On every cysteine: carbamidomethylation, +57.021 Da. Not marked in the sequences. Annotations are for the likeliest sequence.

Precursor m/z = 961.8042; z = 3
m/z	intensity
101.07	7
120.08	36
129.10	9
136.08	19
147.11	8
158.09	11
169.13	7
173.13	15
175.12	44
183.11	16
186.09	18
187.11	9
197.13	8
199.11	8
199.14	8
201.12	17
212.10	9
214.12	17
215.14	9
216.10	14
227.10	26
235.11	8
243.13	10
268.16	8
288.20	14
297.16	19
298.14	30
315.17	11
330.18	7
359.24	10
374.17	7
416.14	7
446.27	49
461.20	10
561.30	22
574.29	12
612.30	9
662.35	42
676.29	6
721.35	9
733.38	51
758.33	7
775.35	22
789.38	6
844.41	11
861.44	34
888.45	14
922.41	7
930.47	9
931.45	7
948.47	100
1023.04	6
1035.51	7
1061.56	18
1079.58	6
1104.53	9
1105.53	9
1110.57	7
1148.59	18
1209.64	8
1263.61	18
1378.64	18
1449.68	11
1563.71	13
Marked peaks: 948.47 y(9), 733.38 y(7), 446.27 y(4), 175.12 y(1), 662.35 y(6), 120.08 F immonium, 861.44 y(8), 298.14 b(3)-NH3, 227.10 int PE, 561.30 y(5), 136.08 Y immonium, 297.16 b(3)-H2O, 1061.56 y(10), 186.09 int NA, 1148.59 y(11), 1263.61 y(12), 1378.64 y(13), 201.12 b(2), 214.12 int VN, 183.11 b(2)-H2O, 173.13 a(2), 288.20 y(2), 888.45 b(8), 216.10 int TN, 1563.71 y(15), 574.29 int PEAYL, 158.09 y(1)-NH3, 1449.68 y(14), 844.41 y(8)-NH3, 315.17 b(3), 461.20 int PEAY, 359.24 y(3), 721.35 int PEAYLF, 612.30 b(6), 1105.53 b(10)-H2O 13C, 187.11 int SV, 1104.53 b(10)-H2O, 212.10 int NP, 930.47 y(9)-H2O, 199.11 int PE-CO, 235.11 int AY, 199.14 int VV, 931.45 y(9)-NH3, 416.14 int NADD, 101.07 Q immonium, 1035.51 b(9), 758.33 b(7)-NH3
Putative IDs:
  VTNPEAYLFSVVNADDSLSQATDSALR [confident, 99%]
Theoretical neutral mass: 2882.3934 Da
Precursor error: -0.9 ppm
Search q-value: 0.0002
Measured neutral mass: 2882.391 Da
Residues whose order the peaks leave open: V1-T2, P4-A6, Y7-L8, S10-V12

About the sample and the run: Digestion enzyme: trypsin. Instrument: Q Exactive HF; fragmentation: HCD.